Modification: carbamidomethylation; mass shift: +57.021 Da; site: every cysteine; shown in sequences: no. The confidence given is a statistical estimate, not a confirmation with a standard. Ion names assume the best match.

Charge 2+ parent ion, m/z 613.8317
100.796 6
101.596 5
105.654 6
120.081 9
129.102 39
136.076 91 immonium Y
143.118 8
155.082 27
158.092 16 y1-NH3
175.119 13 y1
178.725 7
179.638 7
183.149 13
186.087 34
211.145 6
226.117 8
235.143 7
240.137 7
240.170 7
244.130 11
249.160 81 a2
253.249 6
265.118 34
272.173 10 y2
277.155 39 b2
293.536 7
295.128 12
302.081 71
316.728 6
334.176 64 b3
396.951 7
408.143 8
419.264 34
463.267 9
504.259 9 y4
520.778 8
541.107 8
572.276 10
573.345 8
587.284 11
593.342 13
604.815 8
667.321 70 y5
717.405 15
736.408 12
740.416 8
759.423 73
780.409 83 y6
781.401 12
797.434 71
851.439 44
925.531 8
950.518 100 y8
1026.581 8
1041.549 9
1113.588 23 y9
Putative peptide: LYGIIYMTPR
Assignment confidence: 99%
Lower-ranked matches: none
Modifications: none
Elemental formula: C58H91N13O14S
Theoretical neutral mass: 1225.6529 Da
Mass error: -3.3 ppm
Share of listed intensity explained: 45%
Backbone bonds with an ion: 8 of 9
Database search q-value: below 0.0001
Source protein: Exopolyphosphatase (BSQ49_04585, A0A3S6QTD3)
Location: 5-14
Observed mass: 1225.649 Da
Order taken from the database: M7-T8

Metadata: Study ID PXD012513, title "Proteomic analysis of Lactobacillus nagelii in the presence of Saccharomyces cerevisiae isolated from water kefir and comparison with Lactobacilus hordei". The sample: organism: Liquorilactobacillus hordei; strain: TMW 1.1822; material: whole culture cells; treatment: none (single culture); time: 10 hour; medium: water kefir medium. Proteins were proteolysed with trypsin. Measured on Q Exactive HF (HCD).